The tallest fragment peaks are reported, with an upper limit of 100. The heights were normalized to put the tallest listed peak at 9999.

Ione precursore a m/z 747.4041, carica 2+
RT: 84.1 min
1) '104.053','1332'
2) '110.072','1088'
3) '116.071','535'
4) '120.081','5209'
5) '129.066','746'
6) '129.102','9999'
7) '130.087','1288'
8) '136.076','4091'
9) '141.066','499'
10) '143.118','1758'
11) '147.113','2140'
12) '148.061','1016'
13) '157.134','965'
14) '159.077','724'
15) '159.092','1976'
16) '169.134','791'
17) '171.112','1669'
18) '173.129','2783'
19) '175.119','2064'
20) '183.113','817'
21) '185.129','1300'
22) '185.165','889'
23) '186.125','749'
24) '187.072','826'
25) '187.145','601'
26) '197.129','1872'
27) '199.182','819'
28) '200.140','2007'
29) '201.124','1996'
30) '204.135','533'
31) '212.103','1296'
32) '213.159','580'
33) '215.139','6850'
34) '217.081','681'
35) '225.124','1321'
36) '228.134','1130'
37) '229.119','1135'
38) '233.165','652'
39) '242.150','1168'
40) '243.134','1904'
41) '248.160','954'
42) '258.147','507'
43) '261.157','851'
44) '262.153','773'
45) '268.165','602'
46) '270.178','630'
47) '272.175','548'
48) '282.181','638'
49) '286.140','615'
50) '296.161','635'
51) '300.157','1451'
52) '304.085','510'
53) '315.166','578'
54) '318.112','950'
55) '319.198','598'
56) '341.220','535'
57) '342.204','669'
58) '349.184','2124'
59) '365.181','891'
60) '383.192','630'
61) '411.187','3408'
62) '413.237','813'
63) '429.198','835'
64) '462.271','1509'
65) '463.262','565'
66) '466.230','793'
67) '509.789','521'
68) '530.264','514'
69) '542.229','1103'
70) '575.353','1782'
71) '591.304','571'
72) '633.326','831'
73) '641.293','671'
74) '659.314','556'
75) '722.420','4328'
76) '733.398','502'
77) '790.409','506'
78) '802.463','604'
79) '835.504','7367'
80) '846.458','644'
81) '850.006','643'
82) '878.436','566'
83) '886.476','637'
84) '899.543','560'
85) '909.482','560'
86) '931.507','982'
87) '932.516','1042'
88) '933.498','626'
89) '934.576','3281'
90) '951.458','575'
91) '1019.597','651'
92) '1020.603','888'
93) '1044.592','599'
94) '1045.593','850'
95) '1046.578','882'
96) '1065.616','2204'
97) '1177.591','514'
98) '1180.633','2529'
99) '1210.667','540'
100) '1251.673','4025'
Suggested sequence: EIADMVLFLLSSR
Certainty: 99%
Other candidates: none found
Modifications: none | Calculated mass: 1492.7960 Da | Mass error: -1.5 ppm | Explained intensity: 50% | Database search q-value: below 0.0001 | Neutral mass: 1492.794 Da | Residues the ladder does not order: E1-I2
Interpreted peaks: 104.053 imm(M), 120.081 imm(F), 157.134 IA-CO internal, 159.077 AD-CO internal, 173.129 LS-CO internal, 175.119 y(1), 183.113 LS-H2O internal, 185.129 IA internal, 185.165 VL-CO internal, 187.072 AD internal, 201.124 LS internal, 213.159 VL internal, 215.139 a(2), 225.124 b(2)-H2O, 243.134 b(2), 262.153 y(2), 296.161 b(3)-H2O, 300.157 IAD internal, 318.112 ADM internal, 349.184 y(3), 411.187 b(4)-H2O, 429.198 b(4), 462.271 y(4), 542.229 b(5)-H2O, 575.353 y(5), 641.293 b(6)-H2O, 659.314 b(6), 722.420 y(6), 835.504 y(7), 934.576 y(8), 1065.616 y(9), 1180.633 y(10), 1251.673 y(11)

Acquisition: The biological material was derived from Maribacter sp. MAR_2009_72. Cells pelleted, bead-beating lysis, short SDS-PAGE run, in-gel trypsin digestion, C18 desalting; EASY-nLC 1200 with self-packed C18 column, 85 min gradient, Q Exactive HF data-dependent top 15 acquisition, label-free quantification. Sample details: strain: MAR_2009_72 (DSM 29384); material: cells; medium: HaHa_100V with 0.3 g/L casamino acids; treatment: galactose; dose: 2 g/L; time: harvest at OD600 0.25. For digestion, trypsin was used. MS/MS on Q Exactive HF, fragmentation by HCD.